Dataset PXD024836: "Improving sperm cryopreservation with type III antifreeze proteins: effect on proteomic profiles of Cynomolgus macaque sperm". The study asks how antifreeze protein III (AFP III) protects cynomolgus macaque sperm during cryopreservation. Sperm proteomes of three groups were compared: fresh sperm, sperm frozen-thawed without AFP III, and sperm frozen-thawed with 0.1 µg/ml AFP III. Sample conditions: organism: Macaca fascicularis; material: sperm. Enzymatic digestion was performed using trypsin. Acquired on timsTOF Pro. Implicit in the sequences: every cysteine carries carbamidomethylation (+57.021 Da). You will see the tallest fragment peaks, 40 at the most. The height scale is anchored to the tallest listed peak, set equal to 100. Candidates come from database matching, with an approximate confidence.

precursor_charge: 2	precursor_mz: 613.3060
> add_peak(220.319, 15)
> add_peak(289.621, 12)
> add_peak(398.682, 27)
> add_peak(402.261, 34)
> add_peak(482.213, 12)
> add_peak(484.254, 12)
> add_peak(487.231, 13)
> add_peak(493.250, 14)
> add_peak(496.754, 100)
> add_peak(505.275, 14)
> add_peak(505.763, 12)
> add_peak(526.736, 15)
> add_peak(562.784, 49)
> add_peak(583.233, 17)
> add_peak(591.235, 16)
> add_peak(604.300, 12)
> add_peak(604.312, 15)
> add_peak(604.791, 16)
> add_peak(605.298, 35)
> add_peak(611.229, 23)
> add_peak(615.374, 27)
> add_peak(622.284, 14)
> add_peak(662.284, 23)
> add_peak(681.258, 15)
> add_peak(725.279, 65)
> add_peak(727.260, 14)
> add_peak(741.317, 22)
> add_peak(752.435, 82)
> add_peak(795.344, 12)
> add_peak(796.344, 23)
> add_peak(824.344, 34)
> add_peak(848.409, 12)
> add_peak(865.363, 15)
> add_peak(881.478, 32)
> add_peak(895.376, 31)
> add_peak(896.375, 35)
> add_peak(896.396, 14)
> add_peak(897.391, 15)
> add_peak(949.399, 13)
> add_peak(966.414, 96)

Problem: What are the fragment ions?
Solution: {"402.261": "y4", "615.374": "y6 +NV", "752.435": "y7 +H", "881.478": "y8 +E", "505.275": "y9^2 +Q", "562.784": "y10^2 +D", "611.229": "b5", "725.279": "b6 +N", "824.344": "b7 +V", "895.376": "b8 +A", "966.414": "b9 +A", "496.754": "y9-NH3^2", "949.399": "b9-NH3", "604.300": "parent-H2O^2", "604.791": "parent-NH3^2", "896.375": "b8 isotope"}

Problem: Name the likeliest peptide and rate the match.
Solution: TDQEHNVAALK - confident, 99%

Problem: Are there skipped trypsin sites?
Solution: None were missed.

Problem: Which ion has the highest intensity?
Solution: You are looking at y9-NH3^2 at m/z 496.754, which corresponds to the last 9 residues (QEHNVAALK), charge 2+ after loss of ammonia.

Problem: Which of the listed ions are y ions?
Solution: y4, y6, y7, y8, y9 and y10.